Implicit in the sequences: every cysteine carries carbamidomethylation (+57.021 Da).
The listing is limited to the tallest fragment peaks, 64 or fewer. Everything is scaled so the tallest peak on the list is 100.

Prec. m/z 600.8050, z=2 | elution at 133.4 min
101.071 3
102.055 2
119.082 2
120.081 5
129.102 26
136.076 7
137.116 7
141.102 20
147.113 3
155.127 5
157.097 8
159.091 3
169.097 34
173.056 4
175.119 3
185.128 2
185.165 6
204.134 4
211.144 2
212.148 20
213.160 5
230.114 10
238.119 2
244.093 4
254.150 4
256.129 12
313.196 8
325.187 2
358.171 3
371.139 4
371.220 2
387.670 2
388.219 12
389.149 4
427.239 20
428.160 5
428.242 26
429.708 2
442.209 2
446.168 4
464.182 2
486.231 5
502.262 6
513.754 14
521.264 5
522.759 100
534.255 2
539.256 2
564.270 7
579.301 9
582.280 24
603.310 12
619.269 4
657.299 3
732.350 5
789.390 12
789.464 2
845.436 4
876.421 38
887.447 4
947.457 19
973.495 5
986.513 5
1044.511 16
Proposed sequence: (carb)-IPASWTNPSGK - 0.99
Modifications: carbamylation on the N-terminus
Formula: C53H81N15O17
Calculated monoisotopic mass: 1199.5935 Da
Error: +1.6 ppm
Explained intensity: 58%
Neutral mass: 1199.595 Da
Residues whose order the peaks leave open: P8-S9
Identified fragments:
mz,ion
522.759,y10(2+)
876.421,y8
169.097,int PA
129.102,a1
141.102,int PA-CO
947.457,y9
1044.511,y10
513.754,y10-H2O(2+)
256.129,int PAS
603.310,y6
388.219,y4
789.390,y7
157.097,b1
502.262,y5
204.134,y2
254.150,b2
147.113,y1
159.091,immonium W
657.299,int PASWTN
442.209,int PASW
429.708,y8-H2O(2+)
238.119,int PAS-H2O
325.187,b3

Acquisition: Sample: Homo sapiens. Recorded for this sample: material: cells; strain: 143B.TK- and its rho0 derivative (mixed); method: SILAC labelling, Q Exactive; silac mix: rho0 cells versus parental 143B.TK- cells. Protease: trypsin. For these spectra the fragmentation method was HCD.